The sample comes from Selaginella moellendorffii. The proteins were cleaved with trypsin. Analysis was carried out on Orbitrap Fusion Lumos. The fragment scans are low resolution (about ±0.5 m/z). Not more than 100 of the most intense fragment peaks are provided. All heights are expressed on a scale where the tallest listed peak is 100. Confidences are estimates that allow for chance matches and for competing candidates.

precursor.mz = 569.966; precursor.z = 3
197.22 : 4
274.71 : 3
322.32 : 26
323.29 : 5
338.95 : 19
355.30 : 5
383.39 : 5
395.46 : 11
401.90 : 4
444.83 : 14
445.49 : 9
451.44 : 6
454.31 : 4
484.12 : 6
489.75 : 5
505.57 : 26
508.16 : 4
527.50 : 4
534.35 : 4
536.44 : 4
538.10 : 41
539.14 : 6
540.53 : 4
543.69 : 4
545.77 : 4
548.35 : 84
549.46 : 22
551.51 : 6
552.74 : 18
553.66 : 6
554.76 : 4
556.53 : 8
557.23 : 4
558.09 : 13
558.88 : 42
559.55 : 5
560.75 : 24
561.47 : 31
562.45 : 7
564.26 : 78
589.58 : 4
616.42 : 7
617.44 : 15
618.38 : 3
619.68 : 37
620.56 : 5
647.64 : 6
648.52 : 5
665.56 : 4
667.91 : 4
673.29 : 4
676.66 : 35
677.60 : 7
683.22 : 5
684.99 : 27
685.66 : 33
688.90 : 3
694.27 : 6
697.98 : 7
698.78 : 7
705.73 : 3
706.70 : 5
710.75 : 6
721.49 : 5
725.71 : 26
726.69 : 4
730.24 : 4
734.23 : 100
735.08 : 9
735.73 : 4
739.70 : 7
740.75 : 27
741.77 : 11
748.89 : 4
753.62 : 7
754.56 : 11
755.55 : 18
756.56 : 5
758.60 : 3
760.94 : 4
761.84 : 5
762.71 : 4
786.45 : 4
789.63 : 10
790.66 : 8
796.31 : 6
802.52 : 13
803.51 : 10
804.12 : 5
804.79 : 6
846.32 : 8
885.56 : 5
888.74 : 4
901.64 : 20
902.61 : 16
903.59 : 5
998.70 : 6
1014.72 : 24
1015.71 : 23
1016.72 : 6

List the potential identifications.
QIDNYWVLKPEFR
Match probability: 99%

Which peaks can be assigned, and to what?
{"y2": 322.32, "y5(2+)": 338.95, "y6(2+)": 395.46, "y7(2+)": 444.83, "y8(2+)": 538.10, "y4": 548.35, "y4 13C": 549.46, "precursor-18(3+)": 564.26, "b5-17": 617.44, "b5-17 13C": 618.38, "y9(2+)": 619.68, "y10(2+) or y5": 676.66, "b11-18(2+)": 684.99, "y11(2+)": 734.23, "y6": 789.63, "b6-18": 802.52, "y7": 888.74}